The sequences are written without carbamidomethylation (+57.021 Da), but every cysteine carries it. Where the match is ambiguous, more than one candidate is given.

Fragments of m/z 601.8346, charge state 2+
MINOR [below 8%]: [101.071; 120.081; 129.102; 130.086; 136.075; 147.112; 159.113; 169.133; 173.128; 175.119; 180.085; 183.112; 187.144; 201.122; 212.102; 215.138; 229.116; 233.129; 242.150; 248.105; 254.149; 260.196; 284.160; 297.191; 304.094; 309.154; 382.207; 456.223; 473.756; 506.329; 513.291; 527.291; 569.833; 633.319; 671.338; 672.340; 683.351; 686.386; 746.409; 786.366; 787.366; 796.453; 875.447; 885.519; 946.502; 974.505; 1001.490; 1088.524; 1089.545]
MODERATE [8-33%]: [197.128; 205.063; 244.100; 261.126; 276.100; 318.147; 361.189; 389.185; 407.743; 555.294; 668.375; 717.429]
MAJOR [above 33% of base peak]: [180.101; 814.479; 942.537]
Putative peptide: LM[Oxidation]GAPPNFVIK
Estimated probability: 99%
Close rivals: none
Molecular formula: C56H91N13O14S
Mass error: +1.4 ppm
Explained intensity: 60%
Cleavages seen: 7 of 10
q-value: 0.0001
Protein match: Proteasome subunit beta (AXG93_402s1200, A0A176WC47)
Taxon: Marchantia polymorpha
Stretches of unproven order: L1-M2, P6-N7, F8-V9
Ions assigned:
mz,ion
120.08,imm. F
129.10,y1-H2O
130.09,y1-NH3
147.11,y1
197.13,b2-CH4SO
205.06,int. M[Oxidation]G
212.10,int. PN
233.13,a2
254.15,b3-CH4SO
260.20,y2
261.13,b2
276.10,int. M[Oxidation]GA
309.15,int. PPN
318.15,b3
361.19,a4
389.19,b4
407.74,y7^2
456.22,int. PPNF
506.33,y4
555.29,int. PPNFV
569.83,p-CH4SO^2
668.38,int. PPNFVI
717.43,y6
814.48,y7
885.52,y8
942.54,y9

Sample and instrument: The sample under study is from Marchantia polymorpha. Experimental condition: run type: fraction series; material: thallus with rhizoids; pooled conditions: Tak-1, Tak-2, Mpfer-1, Mpmri-1; extract: strong cation exchange fractionation; fraction: SCX fraction 6. The proteins had been digested by trypsin. Run on Q Exactive Plus, fragmented with HCD.